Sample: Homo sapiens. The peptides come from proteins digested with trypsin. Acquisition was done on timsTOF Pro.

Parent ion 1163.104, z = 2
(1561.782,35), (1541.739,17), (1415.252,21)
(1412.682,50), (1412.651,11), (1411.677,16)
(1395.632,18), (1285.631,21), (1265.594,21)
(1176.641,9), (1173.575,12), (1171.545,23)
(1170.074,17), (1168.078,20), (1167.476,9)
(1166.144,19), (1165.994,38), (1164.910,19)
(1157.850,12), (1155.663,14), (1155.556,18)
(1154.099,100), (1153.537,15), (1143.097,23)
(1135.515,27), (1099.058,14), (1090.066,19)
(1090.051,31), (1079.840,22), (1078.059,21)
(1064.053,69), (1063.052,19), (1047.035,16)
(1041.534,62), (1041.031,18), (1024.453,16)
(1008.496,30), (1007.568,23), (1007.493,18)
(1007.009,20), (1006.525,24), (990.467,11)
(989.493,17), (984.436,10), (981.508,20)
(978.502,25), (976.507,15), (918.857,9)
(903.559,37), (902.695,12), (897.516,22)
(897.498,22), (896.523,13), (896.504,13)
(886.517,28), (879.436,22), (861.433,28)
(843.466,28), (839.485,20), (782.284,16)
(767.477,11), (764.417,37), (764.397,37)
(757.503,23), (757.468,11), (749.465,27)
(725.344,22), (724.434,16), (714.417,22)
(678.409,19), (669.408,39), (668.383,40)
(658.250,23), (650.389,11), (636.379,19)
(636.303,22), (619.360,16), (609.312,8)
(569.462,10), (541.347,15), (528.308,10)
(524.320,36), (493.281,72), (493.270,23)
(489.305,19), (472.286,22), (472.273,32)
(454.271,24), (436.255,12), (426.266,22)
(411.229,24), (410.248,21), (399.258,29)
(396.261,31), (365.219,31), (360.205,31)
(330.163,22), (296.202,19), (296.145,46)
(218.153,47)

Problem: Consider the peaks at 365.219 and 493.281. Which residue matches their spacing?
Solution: The step is 128.062; glutamine (Q) has residue mass 128.059 and matches it.

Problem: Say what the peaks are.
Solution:
218.153: y2
365.219: y3
493.281: y4
764.397: y6
879.436: y7
1007.493: y8
1411.677: y11
1006.525: y17(2+)
1063.052: y18(2+)
472.273: b5
1155.663: b11
1561.782: b14
1090.051: b19(2+)
861.433: y7-H2O
989.493: y8-H2O
990.467: y8-NH3
1153.537: y9-NH3
296.202: b3-H2O
454.271: b5-H2O
767.477: b8-H2O
896.504: b9-H2O
1154.099: precursor-H2O(2+)

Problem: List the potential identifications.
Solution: SILGTLTVEQIYQDRDQFAK
How sure: 0.99

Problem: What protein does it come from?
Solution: Flotillin-2 (FLOT2, Q14254), residues 113 to 132.

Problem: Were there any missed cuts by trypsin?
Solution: Yes: after R15 (1 in all).

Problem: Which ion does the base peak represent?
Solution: m/z 1154.099 is identified as precursor-H2O(2+), representing the whole peptide after loss of water.